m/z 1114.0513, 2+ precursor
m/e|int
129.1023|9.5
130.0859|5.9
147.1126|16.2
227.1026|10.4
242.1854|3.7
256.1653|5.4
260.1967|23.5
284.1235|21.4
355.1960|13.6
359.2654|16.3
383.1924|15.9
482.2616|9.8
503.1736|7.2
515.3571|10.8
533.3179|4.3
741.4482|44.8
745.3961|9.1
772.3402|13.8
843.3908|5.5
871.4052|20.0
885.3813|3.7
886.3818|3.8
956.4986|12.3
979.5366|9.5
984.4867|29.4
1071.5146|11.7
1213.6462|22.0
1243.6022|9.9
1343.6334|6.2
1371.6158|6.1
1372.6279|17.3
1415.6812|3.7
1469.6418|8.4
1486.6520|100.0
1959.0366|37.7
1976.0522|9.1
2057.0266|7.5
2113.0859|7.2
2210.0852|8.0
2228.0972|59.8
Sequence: DRWGQEVISGNEDPEGVVLK
Probability: 99%
PTMs: none; Calculated monoisotopic mass: 2226.0917 Da; Precursor mass error: -1.6 ppm; Bonds covered: 11 of 19; Precursor neutral mass: 2226.088 Da; Order not shown by the fragments: D1-E6, G10-E12, P14-E15
Assignments: 147.1126 is y1 +K; 260.1967 is y2 +L; 359.2654 is y3 +V; 515.3571 is y5 +GV; 741.4482 is y7 +PE; 1243.6022 is y12; 772.3402 is b6; 871.4052 is b7 +V; 984.4867 is b8 +I; 1071.5146 is b9 +S; 1371.6158 is b12 +GNE; 1486.6520 is b13 +D; 885.3813 is b16^2+ +PEG; 129.1023 is y1-18; 130.0859 is y1-17; 242.1854 is y2-18; 1469.6418 is b13-17; 956.4986 is a8; 1343.6334 is a12; 227.1026 is internal PE; 256.1653 is internal GVV; 284.1235 is internal PEG; 383.1924 is internal PEGV; 482.2616 is internal PEGVV

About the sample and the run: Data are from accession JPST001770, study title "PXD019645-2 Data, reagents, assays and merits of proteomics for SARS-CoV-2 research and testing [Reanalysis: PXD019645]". The digestion used trypsin. Instrument of acquisition: Orbitrap Fusion Lumos.